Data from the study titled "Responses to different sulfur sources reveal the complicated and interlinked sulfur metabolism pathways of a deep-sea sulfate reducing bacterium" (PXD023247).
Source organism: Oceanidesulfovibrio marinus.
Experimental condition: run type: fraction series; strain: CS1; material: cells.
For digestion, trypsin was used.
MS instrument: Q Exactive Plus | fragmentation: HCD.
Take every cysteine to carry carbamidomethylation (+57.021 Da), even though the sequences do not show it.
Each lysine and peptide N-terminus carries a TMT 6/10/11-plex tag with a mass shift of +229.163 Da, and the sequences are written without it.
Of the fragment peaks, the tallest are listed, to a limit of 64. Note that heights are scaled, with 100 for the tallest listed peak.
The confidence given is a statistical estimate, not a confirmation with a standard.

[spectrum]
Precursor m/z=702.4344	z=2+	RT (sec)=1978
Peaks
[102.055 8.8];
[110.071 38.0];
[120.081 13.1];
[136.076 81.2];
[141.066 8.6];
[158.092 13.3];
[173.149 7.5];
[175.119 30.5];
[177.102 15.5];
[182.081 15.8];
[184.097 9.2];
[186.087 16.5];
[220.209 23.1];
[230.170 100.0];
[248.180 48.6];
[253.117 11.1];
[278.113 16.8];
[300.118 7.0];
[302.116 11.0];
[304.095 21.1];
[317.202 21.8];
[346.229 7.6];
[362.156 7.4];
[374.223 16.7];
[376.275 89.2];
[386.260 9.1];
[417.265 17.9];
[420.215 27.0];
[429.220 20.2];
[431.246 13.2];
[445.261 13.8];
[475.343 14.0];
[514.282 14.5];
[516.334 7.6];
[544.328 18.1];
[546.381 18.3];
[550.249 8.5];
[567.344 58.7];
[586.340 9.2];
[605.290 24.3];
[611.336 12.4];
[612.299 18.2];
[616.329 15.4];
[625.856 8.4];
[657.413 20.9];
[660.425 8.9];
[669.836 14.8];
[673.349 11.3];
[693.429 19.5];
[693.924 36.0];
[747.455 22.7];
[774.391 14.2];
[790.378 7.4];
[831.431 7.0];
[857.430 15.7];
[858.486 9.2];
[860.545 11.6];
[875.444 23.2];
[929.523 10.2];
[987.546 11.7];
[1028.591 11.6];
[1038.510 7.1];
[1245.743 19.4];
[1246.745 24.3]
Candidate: SNLLSNAVK 99%
PTMs: only the fixed ones
Monoisotopic mass: 1402.8550 Da
Precursor error: -0.5 ppm
Intensity explained: 34%
Cleavages seen: 8 of 8
Source protein: Sensory/regulatory protein RpfC (DQK91_20235, A0A6P1ZCD9)
Residues: 270-278
Organism: Oceanidesulfovibrio marinus
Precursor neutral mass: 1402.854 Da
Specificity: one end was not made by the enzyme
Stretches of unproven order: none
Explained peaks:
ion	m/z
cleaved tag	230.17
y1	376.28
p-NH3 2+	693.92
y5	747.46
b1	317.20
b4	657.41
p-H2O 2+	693.43
y3	546.38
b3	544.33
y2	475.34
b2	431.25
b8	1028.59
y6	860.55
b7	929.52
b6	858.49
y4	660.43
a3	516.33